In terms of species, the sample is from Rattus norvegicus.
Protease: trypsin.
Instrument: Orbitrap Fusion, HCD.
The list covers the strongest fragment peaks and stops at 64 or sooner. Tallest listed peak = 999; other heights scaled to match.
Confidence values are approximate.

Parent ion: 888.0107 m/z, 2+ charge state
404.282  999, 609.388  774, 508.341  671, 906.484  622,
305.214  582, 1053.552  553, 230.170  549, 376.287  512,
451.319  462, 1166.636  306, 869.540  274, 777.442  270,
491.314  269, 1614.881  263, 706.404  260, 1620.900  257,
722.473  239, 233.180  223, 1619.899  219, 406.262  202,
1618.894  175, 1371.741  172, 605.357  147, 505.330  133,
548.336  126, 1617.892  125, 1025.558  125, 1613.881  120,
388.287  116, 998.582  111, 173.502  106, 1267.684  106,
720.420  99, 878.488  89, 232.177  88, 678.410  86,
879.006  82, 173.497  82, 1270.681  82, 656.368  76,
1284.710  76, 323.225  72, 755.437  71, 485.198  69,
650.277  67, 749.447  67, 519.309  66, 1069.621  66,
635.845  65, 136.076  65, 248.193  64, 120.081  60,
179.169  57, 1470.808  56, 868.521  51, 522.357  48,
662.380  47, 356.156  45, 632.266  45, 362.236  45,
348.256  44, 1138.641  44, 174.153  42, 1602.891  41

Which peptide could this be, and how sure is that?
(tmtpro)-VSGGTAEFITGK(tmtpro) (confidence 99%)

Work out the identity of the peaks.
451.32	y1
508.34	y2
609.39	y3
722.47	y4
869.54	y5
998.58	y6
1069.62	y7
1284.71	y10
1371.74	y11
404.28	b1
491.31	b2
548.34	b3
605.36	b4
706.40	b5
777.44	b6
906.48	b7
1053.55	b8
1166.64	b9
1267.68	b10
376.29	a1
678.41	a5
749.45	a6
878.49	a7
1025.56	a8
1138.64	a9
879.01	precursor-H2O^2
120.08	imm F
305.21	tag ion

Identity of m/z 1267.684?
mz=1267.684; ion=b10; description=the first 10 residues (VSGGTAEFIT), charge 1+

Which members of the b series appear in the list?
b1, b2, b3, b4, b5, b6, b7, b8, b9 and b10.

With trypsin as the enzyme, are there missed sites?
The peptide contains none.